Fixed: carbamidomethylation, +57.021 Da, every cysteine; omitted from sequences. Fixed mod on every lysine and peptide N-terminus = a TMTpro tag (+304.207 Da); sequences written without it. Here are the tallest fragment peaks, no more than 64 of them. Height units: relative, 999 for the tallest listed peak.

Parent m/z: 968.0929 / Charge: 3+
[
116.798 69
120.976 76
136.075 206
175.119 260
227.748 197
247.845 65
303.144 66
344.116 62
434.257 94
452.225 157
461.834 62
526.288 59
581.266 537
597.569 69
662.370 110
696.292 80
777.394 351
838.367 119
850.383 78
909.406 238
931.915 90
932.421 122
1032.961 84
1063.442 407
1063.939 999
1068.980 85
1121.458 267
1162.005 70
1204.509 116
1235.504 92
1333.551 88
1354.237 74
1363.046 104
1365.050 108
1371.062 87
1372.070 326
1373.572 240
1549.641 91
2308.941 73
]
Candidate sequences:
1. ELDDYREESEEYMAAADEYNR (near certain)
Mods: only the fixed ones; Calculated mass: 2901.2572 Da; Precursor mass error: -0.1 ppm; Intensity explained: 61%; Protein's organism: Homo sapiens; Residues whose order the peaks leave open: L2-D3, Y5-E11, Y19-N20
Peak annotations:
mz,ion
1063.94,y17++ 13C
581.27,y4
1063.44,y17++
777.39,b4
175.12,y1
909.41,y8
136.08,Imm-Y
452.23,y3
932.42,b12++ 13C
838.37,y7
662.37,b3
434.26,b1
931.92,b12++
1032.96,b14++
696.29,y5
850.38,b11++

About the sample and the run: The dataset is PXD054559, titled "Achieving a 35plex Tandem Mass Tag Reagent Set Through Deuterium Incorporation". Origin (species): Homo sapiens. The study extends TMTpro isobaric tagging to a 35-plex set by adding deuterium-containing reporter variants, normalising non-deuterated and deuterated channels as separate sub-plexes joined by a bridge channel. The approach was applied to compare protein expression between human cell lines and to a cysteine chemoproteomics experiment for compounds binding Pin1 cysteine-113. Sample details: material: cells. Proteolysis was carried out with trypsin. The experiment used HCD for fragmentation.